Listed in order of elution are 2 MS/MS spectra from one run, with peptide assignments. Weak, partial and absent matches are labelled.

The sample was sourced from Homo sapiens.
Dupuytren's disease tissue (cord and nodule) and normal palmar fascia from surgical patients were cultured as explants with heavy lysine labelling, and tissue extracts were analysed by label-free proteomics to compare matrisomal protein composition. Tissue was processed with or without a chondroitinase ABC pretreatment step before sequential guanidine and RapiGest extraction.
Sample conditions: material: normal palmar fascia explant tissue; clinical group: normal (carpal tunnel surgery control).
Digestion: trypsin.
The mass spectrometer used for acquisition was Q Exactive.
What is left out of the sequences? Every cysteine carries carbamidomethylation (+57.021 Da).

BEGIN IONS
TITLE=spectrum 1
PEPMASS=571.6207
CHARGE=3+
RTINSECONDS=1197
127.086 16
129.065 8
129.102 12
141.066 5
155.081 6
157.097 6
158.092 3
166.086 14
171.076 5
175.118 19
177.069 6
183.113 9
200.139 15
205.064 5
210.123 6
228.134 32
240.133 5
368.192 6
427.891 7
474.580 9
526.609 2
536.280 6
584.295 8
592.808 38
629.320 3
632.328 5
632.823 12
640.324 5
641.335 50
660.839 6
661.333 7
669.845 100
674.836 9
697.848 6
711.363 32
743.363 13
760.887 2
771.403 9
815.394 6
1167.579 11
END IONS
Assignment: AGVM(ox)GPP(ox)GSRGASGPAGVR
Estimated confidence: 0.40
Alternative assignments: -
Observed mass: 1711.840 Da
Peak annotations: {"internal GP-CO": 127.086, "b2": 129.065, "internal GV-CO": 129.102, "internal GP": 155.081, "internal GV": 157.097, "y1-NH3": 158.092, "internal P(ox)G": 171.076, "y1": 175.118, "internal M(ox)G-CO": 177.069, "a3": 200.139, "internal M(ox)G": 205.064, "b3-H2O": 210.123, "b3": 228.134, "b5-CH4SO": 368.192, "y12^2+": 536.280, "y13-NH3^2+": 584.295, "y13^2+": 592.808, "y14-H2O^2+": 632.328, "y14-NH3^2+": 632.823, "y14^2+": 641.335, "y15-H2O^2+": 660.839, "y15-NH3^2+": 661.333, "y15^2+": 669.845, "y16-CH4SO^2+": 711.363, "y16^2+": 743.363, "y9": 771.403, "y13-NH3": 1167.579}

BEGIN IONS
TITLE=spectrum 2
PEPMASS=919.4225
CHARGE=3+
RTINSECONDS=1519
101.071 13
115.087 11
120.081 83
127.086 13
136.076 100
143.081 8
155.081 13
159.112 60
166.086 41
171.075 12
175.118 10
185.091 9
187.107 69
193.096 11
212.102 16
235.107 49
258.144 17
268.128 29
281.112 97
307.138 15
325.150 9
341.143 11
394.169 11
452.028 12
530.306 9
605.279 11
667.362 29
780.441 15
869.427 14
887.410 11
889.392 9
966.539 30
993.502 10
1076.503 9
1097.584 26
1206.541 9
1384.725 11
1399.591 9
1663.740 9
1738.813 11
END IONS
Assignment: SVASPNESSCPEQSQAMSVIHNLQR
Estimated confidence: 0.90
Alternative assignments: -
Molecular formula: C111H182N36O42S2
Calculated monoisotopic mass: 2755.2654 Da
Observed mass: 2755.246 Da
Peak annotations: {"Imm-Q": 101.071, "a2": 159.112, "y1": 175.118, "b2": 187.107, "b3": 258.144, "internal PNE": 341.143, "y4": 530.306, "y5": 667.362, "y6": 780.441, "y15^2+": 869.427, "y8": 966.539, "y9": 1097.584, "y21^2+": 1206.541}